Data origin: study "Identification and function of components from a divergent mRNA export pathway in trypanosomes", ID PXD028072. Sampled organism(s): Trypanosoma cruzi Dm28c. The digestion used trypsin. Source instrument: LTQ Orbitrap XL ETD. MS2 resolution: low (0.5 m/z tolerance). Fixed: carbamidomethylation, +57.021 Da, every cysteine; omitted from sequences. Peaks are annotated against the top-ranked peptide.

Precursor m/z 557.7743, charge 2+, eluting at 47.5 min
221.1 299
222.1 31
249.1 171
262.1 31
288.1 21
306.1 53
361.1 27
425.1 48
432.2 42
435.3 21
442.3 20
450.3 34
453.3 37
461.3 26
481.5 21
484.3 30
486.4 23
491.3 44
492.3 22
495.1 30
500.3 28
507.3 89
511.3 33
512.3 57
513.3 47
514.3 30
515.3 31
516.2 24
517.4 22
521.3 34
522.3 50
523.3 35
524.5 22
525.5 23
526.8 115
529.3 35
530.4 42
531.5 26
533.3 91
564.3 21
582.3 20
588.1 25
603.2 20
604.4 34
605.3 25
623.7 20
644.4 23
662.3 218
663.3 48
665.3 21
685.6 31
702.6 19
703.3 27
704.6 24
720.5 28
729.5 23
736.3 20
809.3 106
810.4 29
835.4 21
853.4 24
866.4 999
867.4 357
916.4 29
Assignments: 866.4 = y8 | 867.4 = y8 M+1 | 221.1 = a2 | 662.3 = y6 | 249.1 = b2 | 809.3 = y7 | 533.3 = y5 | 507.3 = y9^2 | 306.1 = b3 | 663.3 = y6 M+1 | 425.1 = a4 | 432.2 = y4 | 453.3 = b4 | 515.3 = y5-H2O | 262.1 = y2 | 810.4 = y7 M+1 | 361.1 = y3 | 853.4 = b8 | 644.4 = y6-H2O | 835.4 = b8-H2O | 665.3 = b6-H2O | 564.3 = b5-H2O | 288.1 = b3-H2O | 736.3 = b7-H2O | 582.3 = b5
Top hit: TFGFETAVDK
Confidence: confident
Mods: none
Elemental formula: C51H75N11O17
Error: -0.2 ppm
Share of listed intensity explained: 70%
Cleavages seen: 8 of 9
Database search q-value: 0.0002
Protein's organism: Trypanosoma cruzi
Residues whose order the peaks leave open: D9-K10